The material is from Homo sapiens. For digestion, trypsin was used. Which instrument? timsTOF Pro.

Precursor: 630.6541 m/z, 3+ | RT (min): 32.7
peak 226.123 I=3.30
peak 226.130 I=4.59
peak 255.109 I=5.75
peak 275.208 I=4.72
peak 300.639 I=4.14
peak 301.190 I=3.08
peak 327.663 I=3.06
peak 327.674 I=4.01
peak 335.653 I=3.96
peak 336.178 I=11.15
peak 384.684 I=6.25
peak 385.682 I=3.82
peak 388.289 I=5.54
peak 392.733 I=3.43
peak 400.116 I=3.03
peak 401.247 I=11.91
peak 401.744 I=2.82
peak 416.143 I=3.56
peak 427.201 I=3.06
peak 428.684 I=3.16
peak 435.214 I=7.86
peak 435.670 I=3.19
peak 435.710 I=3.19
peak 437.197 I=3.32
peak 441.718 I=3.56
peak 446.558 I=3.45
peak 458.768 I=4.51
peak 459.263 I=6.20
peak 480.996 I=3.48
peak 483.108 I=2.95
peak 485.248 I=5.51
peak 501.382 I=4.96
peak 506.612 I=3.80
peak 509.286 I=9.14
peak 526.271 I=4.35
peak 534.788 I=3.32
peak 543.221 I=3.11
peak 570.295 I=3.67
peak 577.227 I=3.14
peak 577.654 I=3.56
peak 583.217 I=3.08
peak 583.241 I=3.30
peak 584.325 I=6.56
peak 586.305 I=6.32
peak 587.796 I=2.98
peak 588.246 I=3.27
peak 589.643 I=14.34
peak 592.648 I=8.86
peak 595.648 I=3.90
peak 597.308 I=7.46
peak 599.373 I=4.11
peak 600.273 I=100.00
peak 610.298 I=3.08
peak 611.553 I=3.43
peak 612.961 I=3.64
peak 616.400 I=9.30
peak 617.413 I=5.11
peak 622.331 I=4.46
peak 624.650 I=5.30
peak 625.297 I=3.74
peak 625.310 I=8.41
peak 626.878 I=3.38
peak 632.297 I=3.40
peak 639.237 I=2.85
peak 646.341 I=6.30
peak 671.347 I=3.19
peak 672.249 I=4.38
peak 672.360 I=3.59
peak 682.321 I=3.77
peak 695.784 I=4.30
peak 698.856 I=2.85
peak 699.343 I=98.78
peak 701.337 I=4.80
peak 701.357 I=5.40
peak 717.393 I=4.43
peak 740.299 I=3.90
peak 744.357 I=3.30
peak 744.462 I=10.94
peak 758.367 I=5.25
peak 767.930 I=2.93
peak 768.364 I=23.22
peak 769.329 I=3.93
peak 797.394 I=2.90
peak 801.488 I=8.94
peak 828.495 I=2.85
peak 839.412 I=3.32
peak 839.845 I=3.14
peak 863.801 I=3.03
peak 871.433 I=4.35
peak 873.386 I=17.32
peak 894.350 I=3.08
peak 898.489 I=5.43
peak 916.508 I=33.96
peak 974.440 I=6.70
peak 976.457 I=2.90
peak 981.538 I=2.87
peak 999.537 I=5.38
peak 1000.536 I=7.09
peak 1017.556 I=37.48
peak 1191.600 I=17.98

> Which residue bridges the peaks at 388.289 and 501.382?
Taking the difference yields 113.093, in agreement with leucine or isoleucine (L/I), residue mass 113.084.

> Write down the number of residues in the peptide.
It has 16 residues.

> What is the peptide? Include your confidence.
DRVNDVC(+71.04)TN(+0.98)GQDLIKK (prob. 0.99)

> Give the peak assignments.
  255.109 b2-NH3
  275.208 y2
  300.639 b5++
  388.289 y3
  392.733 y7-NH3++
  401.247 y7++
  416.143 internal N(+0.98)GQD
  428.684 b7-NH3++
  437.197 b7++
  485.248 b4
  501.382 y4
  509.286 y9++
  583.241 b5-NH3
  587.796 y10-NH3++
  599.373 y5-NH3
  600.273 b5
  616.400 y5
  624.650 precursor-H2O+++
  671.347 a6
  682.321 b6-NH3
  699.343 b6
  744.462 y6
  801.488 y7
  873.386 b7
  898.489 y8-H2O
  916.508 y8
  974.440 b8
  999.537 y9-H2O
  1000.536 y9-NH3
  1017.556 y9
  1191.600 y10